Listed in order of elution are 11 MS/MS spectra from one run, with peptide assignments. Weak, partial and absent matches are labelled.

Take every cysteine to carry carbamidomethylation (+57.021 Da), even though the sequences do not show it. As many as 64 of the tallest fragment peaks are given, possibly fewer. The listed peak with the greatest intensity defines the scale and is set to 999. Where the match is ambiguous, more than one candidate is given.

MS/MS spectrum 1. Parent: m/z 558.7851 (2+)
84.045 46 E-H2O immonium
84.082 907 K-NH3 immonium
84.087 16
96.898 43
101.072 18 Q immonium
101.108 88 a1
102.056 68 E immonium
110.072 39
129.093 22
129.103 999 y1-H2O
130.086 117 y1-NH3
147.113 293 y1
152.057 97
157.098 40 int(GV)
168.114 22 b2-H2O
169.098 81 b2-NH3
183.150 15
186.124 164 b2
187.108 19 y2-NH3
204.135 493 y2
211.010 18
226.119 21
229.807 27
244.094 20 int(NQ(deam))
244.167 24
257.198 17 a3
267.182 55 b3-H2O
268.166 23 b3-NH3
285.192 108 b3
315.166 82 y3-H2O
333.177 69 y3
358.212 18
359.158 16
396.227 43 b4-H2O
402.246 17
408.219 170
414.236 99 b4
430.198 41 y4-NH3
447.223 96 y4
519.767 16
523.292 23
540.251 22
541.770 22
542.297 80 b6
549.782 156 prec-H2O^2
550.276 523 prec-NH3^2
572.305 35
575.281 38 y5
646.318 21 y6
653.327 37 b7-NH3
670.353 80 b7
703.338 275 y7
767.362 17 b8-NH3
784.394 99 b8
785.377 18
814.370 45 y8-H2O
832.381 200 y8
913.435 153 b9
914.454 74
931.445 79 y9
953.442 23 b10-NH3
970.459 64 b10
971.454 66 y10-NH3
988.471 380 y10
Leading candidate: KGVEGAQNQ(deam)GK
Reliability: firm, 99%
Precursor error: -1.3 ppm

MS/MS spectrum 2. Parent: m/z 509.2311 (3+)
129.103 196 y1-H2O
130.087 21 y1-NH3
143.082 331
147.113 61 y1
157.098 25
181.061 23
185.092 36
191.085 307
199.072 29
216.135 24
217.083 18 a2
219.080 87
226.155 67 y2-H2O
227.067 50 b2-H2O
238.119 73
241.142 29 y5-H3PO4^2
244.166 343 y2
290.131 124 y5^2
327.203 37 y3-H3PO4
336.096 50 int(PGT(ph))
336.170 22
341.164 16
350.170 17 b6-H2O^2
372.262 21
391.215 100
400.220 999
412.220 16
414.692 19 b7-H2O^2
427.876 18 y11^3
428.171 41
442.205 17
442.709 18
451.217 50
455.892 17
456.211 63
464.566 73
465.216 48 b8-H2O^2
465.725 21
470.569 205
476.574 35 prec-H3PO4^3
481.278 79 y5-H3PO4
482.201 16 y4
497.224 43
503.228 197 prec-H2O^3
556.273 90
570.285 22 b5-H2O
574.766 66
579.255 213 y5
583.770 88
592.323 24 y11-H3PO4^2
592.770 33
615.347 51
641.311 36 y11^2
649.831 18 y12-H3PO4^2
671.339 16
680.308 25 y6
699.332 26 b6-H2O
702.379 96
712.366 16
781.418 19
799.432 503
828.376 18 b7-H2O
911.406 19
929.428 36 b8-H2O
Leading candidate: EDSKKEETPGT(ph)PK
Reliability: firm, 98%
Precursor error: +0.4 ppm

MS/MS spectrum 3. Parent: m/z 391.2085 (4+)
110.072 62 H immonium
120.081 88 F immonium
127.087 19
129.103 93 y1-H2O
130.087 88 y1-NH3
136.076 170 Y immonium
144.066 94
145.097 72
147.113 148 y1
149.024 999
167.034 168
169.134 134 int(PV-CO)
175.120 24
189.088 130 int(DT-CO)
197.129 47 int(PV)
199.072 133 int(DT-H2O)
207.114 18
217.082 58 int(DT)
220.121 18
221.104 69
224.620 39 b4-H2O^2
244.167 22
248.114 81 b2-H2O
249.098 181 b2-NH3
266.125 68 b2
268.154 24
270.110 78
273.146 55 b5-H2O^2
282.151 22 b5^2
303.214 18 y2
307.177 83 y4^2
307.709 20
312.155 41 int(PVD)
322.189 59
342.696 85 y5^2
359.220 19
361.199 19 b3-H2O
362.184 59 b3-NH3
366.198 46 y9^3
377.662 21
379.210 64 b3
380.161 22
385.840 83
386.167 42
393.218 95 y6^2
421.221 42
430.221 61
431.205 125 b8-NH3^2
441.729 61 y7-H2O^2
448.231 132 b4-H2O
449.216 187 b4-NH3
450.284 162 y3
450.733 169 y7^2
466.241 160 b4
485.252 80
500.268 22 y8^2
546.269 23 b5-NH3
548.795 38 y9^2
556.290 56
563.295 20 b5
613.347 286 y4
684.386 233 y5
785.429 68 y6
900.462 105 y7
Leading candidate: QHLSPVDTAYFRK
Reliability: firm, 99%
Precursor error: +0.0 ppm

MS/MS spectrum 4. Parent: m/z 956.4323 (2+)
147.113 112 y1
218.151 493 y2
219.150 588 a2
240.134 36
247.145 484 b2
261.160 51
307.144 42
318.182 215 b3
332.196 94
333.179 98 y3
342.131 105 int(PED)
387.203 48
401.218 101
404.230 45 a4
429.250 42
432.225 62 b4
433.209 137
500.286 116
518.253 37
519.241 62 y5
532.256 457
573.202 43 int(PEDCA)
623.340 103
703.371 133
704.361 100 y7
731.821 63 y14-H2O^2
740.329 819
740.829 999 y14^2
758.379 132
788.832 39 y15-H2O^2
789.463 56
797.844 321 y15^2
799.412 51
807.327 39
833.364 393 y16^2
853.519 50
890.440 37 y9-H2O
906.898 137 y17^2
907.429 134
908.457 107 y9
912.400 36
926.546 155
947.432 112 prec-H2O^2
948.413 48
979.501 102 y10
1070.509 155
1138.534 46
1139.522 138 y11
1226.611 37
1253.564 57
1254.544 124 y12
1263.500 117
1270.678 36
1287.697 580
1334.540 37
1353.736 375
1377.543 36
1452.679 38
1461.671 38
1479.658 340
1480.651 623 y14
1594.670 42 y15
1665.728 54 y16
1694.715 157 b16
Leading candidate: VFANPEDCAGFGKGEN(deam)AK
Reliability: firm, 99%
Precursor error: +1.7 ppm

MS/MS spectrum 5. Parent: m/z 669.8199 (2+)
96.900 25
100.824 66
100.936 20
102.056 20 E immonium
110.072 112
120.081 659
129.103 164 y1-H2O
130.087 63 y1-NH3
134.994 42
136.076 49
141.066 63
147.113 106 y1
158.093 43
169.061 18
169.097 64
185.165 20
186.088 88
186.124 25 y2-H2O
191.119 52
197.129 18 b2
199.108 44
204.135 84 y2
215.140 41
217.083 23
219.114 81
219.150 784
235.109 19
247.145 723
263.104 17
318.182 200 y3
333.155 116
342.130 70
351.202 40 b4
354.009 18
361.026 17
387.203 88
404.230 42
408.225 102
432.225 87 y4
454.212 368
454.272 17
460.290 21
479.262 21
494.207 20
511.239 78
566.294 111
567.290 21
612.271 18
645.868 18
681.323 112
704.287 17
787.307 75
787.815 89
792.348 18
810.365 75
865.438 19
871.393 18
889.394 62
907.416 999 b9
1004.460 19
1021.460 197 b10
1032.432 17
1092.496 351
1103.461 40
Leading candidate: VPGPSPNEENNGK
Reliability: good, 95%
Precursor error: +3.1 ppm

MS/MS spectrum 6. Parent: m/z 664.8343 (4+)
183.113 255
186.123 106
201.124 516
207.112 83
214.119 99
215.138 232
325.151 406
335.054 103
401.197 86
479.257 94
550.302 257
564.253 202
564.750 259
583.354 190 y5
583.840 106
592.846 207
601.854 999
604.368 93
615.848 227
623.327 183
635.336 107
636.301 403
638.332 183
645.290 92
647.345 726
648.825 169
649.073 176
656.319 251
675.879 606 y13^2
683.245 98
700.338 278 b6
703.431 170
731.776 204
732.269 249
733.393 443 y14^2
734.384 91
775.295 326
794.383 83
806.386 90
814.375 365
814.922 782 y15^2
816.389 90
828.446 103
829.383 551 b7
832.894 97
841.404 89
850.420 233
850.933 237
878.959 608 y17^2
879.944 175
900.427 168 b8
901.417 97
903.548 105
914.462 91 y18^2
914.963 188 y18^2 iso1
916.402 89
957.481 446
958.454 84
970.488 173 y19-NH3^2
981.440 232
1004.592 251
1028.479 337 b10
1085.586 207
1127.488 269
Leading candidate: IFRD(-h2o)GEEAGAYDGPRTADGIVSHLK
Reliability: speculative, 30%
Other possibilities: IFRDGE(-h2o)EAGAYDGPRTADGIVSHLK (speculative, 10%)

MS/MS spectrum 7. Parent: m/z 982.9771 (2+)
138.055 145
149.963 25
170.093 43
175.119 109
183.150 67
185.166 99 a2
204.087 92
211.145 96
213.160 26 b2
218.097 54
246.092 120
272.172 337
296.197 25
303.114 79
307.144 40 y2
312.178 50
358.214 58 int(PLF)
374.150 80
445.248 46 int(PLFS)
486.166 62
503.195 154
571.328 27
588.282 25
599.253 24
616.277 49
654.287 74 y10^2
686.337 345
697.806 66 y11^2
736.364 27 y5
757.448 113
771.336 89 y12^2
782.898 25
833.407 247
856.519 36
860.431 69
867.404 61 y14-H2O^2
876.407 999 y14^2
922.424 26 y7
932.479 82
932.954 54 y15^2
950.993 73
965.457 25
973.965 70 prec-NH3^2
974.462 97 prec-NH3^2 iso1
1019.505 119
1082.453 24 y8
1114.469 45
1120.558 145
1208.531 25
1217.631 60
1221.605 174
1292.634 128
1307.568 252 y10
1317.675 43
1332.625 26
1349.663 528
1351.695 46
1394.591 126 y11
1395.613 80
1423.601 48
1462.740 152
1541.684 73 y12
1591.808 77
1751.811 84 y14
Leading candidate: VIPLFSPQCGECRICK isolated at M+1
Reliability: good, 90%

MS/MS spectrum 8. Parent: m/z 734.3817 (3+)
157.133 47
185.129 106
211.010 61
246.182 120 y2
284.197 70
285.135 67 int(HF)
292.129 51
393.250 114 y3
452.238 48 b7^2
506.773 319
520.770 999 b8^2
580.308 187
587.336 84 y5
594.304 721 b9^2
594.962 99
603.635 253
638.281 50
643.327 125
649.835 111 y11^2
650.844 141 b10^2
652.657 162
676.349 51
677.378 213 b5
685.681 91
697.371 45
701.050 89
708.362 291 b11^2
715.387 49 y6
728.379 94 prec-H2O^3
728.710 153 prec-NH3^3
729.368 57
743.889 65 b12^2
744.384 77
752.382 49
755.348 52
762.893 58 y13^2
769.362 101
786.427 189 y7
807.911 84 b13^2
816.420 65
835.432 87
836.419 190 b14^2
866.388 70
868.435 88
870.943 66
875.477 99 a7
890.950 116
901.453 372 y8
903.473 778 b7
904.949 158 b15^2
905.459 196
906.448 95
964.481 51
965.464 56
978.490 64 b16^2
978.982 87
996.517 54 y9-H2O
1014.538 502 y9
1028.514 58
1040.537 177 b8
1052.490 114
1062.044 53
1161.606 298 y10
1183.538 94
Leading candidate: PLRFYPEHFLDAQGHFVK
Reliability: firm, 99%
Precursor error: +0.7 ppm

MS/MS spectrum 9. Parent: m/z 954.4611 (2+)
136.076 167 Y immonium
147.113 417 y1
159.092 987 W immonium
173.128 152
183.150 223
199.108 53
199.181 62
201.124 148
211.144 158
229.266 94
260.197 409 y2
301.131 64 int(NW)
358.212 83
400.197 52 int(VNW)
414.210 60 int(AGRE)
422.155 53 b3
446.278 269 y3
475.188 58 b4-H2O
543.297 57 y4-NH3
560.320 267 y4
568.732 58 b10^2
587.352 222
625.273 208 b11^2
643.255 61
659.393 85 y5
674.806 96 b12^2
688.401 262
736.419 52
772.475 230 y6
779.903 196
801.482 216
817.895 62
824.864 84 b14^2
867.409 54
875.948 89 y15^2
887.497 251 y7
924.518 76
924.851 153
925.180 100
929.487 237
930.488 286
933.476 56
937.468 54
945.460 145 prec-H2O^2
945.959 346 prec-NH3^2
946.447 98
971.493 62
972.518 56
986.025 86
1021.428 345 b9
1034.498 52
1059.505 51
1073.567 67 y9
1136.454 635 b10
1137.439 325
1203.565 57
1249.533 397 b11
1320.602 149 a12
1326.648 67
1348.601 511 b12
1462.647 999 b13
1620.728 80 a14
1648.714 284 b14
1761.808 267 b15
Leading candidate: (fo)-EYTAGREADDIVNWLK
Reliability: fair, 80%
Other possibilities: EYT(fo)AGREADDIVNWLK (speculative, 5%)

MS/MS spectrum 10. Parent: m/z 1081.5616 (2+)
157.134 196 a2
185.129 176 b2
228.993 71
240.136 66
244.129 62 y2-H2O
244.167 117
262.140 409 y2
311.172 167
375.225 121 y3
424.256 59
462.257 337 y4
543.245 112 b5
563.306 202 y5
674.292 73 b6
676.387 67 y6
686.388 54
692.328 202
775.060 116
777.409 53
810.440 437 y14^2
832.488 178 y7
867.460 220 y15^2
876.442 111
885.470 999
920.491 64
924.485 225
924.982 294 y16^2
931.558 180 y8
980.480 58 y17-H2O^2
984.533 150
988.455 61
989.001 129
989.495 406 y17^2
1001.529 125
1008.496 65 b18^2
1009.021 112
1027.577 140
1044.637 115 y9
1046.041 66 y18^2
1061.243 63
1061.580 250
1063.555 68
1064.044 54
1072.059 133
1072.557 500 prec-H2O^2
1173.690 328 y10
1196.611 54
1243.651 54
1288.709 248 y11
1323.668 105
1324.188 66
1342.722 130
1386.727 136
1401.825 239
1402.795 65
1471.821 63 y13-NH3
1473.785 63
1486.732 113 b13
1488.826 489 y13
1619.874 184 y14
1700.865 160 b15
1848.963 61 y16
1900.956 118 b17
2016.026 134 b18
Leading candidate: ALEN(deam)NMSLDEIVRLTSIDK
Reliability: fair, 70%
Other possibilities: ALENN(deam)MSLDEIVRLTSIDK (speculative, 15%)

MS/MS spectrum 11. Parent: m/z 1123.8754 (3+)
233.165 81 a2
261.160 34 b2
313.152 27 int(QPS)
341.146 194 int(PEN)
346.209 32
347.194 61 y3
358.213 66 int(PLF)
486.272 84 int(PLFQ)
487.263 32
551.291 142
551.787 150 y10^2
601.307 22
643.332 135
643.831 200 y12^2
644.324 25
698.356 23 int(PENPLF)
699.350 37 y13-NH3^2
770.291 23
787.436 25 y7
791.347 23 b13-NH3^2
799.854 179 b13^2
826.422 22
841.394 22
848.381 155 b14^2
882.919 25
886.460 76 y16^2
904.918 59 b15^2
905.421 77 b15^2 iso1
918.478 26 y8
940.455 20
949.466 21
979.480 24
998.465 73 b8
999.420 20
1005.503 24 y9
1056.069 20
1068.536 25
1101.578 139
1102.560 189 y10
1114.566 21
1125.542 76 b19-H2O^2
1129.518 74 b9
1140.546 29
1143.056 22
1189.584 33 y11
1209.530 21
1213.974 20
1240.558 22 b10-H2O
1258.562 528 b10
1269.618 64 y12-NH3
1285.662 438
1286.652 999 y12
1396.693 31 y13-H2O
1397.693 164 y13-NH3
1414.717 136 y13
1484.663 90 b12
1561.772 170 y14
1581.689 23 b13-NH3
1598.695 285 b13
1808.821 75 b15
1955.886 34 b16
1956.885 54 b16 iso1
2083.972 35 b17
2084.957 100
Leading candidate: FILDGWHEMEPENPLFQPSPSMNNLVAQ(deam)K
Reliability: tentative, 60%
Other possibilities: FILDGWHEMEPENPLFQPSPSMNN(deam)LVAQK (speculative, 20%); FILDGWHEMEPENPLFQPSPSMN(deam)NLVAQK (speculative, 15%)

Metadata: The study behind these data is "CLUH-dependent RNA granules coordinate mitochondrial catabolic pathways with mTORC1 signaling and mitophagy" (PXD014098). The specimen is from Mus musculus. Sample details: material: primary hepatocytes; genotype: liver-specific Cluh knockout. enzyme=trypsin. Instrument and fragmentation method: Q Exactive, HCD.